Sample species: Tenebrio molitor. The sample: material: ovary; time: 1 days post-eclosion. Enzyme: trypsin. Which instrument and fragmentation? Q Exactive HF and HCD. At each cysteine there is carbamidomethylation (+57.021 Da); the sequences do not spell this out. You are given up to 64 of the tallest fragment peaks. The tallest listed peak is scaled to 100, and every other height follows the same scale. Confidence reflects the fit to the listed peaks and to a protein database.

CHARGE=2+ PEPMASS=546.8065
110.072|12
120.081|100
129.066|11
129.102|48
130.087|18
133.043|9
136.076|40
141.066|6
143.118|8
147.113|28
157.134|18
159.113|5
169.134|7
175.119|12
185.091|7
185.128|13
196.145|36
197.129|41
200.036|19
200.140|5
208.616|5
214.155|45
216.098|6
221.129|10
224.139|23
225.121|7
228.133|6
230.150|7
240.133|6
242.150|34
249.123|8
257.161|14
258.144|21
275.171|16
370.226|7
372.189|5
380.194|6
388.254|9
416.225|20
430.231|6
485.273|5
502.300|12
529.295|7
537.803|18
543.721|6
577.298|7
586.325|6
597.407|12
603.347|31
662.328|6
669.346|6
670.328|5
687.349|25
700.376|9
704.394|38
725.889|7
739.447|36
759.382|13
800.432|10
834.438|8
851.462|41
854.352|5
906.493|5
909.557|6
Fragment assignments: 120.081 (imm(F)), 129.102 (y1-H2O), 214.155 (a2), 851.462 (y7), 704.394 (y6), 242.150 (b2), 603.347 (y5), 147.113 (y1), 687.349 (b6-H2O), 224.139 (b2-H2O), 258.144 (y2-NH3), 537.803 (parent-H2O++), 130.087 (y1-NH3), 275.171 (y2), 257.161 (y2-H2O), 502.300 (y4), 800.432 (b7-H2O), 221.129 (internal FT-CO), 388.254 (y3), 249.123 (internal FT), 834.438 (y7-NH3), 225.121 (b2-NH3), 216.098 (internal TN), 228.133 (internal NL), 586.325 (y5-NH3), 430.231 (internal TTNL), 485.273 (y4-NH3), 200.140 (internal NL-CO), 372.189 (b3-NH3)
Match: QLFTTNLQK (prob. 0.99)
Molecular formula: C49H81N13O15 | Monoisotopic mass: 1091.5975 Da | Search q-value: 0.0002 | Precursor neutral mass: 1091.598 Da